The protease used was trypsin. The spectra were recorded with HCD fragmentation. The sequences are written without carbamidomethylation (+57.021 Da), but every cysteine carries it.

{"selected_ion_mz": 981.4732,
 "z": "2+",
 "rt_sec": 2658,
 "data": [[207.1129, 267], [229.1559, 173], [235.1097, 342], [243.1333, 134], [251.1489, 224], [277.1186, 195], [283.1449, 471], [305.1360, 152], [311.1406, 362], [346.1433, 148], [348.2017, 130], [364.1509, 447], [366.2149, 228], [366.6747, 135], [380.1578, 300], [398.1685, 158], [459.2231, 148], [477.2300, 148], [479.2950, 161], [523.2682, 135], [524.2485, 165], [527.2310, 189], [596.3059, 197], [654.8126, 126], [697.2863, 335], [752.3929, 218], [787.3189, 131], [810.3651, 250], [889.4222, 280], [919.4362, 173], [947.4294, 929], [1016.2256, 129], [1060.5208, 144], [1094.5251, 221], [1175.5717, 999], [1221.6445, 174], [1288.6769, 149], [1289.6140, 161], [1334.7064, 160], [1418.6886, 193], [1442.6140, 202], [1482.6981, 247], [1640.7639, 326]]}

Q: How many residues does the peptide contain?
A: 16 amino acid residues.

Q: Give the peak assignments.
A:
- 229.1559: y_2
- 366.2149: y_3
- 479.2950: y_4
- 752.3929: y_7
- 1175.5717: y_10
- 1288.6769: y_11
- 311.1406: b_2
- 398.1685: b_3
- 348.2017: y_3-H2O
- 1060.5208: y_9-H2O
- 380.1578: b_3-H2O
- 527.2310: b_4-H2O
- 283.1449: a_2
- 364.1509: int(SFE)
- 697.2863: int(PYYSAD)

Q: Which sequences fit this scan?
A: YFSFELPYYSADIHPL
Reliability: firm

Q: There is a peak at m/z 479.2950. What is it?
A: Ion: y_4. m/z: 479.2950. Corresponds to the last 4 residues (IHPL), charge 1+.

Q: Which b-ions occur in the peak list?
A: b2 and b3.

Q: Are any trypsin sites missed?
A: No missed sites.